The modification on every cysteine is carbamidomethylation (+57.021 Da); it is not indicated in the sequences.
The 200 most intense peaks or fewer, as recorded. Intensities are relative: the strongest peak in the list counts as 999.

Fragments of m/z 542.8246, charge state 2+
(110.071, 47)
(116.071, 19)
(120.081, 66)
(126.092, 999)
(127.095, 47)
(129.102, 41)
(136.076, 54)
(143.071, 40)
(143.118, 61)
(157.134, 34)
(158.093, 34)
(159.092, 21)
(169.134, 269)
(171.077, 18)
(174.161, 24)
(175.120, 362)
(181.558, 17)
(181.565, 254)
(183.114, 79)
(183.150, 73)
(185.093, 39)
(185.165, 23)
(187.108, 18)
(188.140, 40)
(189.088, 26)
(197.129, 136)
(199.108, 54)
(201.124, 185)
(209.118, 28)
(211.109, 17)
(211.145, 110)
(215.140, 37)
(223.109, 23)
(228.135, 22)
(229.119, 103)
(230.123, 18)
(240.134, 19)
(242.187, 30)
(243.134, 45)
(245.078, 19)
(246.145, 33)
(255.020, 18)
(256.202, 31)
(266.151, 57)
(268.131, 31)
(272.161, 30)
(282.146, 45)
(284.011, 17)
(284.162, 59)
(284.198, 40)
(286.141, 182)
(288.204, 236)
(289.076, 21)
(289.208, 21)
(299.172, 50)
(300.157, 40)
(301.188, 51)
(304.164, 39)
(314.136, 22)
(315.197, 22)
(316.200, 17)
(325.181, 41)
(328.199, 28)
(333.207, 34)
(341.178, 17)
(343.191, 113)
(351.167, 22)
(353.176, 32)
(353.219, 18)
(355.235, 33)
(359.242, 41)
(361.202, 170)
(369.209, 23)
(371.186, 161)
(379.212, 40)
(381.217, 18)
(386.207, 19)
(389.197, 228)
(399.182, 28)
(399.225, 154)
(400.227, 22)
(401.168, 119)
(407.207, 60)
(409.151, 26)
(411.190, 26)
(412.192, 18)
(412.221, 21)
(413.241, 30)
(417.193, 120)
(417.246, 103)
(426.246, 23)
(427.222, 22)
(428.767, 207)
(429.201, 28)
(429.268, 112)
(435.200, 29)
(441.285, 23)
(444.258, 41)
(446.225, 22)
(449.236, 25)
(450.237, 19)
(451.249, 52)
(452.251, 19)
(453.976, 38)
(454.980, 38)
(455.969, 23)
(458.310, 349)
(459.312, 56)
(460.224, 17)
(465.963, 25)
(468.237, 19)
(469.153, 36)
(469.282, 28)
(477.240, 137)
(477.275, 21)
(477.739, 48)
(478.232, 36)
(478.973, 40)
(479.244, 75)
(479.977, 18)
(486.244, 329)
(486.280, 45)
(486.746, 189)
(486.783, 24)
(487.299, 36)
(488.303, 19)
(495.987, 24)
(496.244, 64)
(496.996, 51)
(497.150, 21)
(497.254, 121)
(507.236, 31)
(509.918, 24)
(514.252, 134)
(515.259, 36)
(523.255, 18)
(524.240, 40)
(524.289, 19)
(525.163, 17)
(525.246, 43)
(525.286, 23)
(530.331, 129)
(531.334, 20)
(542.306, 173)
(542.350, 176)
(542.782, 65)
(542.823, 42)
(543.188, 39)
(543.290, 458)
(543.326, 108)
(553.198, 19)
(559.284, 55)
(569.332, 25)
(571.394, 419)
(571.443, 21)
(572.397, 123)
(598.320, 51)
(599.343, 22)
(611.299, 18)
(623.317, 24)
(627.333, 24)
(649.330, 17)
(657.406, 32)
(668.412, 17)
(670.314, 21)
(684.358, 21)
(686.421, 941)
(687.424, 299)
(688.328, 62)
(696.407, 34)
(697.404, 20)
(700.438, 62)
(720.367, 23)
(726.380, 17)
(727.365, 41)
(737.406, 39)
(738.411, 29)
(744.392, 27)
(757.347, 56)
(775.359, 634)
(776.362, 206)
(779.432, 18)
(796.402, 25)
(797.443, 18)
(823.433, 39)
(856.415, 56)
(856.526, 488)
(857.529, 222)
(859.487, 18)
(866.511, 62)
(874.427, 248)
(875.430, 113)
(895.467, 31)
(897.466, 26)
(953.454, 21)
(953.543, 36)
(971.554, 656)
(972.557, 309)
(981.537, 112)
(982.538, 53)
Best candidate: LDK[+42.0106]DLK[+42.0106]IR, fairly confident
PTMs: acetylation on K3 and acetylation on K6
Chemical formula: C48H85N13O15
Monoisotopic mass: 1083.6288 Da
Matched intensity: 43%
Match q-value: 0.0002
From protein: DNA polymerase epsilon subunit B (DPB2, P24482)
Residues: 379-386
Organism: Saccharomyces cerevisiae
Stretches of unproven order: none
Labelled peaks:
126.092 → immonium K(ac)-17
127.095 → immonium K(ac)-17 13C
143.118 → immonium K(ac)
158.093 → y1-17
175.120 → y1
201.124 → a2
211.109 → b2-18
229.119 → b2
230.123 → b2 13C
288.204 → y2
289.208 → y2 13C
381.217 → b3-18
399.225 → b3
400.227 → b3 13C
401.168 → int DK[+42.0106]D
428.767 → y6^2+
429.268 → y6^2+ 13C
441.285 → y3-17
458.310 → y3
459.312 → y3 13C
477.275 → y7-18^2+
486.280 → y7^2+
486.783 → y7^2+ 13C
496.244 → b4-18
514.252 → b4
515.259 → b4 13C
542.823 → prec^2+
569.332 → int K[+42.0106]DLK[+42.0106]
571.394 → y4
572.397 → y4 13C
599.343 → a5
627.333 → b5
668.412 → y5-18
686.421 → y5
687.424 → y5 13C
779.432 → b6-18
797.443 → b6
856.526 → y6
857.529 → y6 13C
953.543 → y7-18
971.554 → y7
972.557 → y7 13C

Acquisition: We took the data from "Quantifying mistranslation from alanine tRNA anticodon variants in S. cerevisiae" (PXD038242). Sample: Saccharomyces cerevisiae. Sample details: material: cells; medium: medium lacking leucine and uracil. Proteolytic enzyme: trypsin. The spectra come from Orbitrap Eclipse, and fragmentation was by HCD.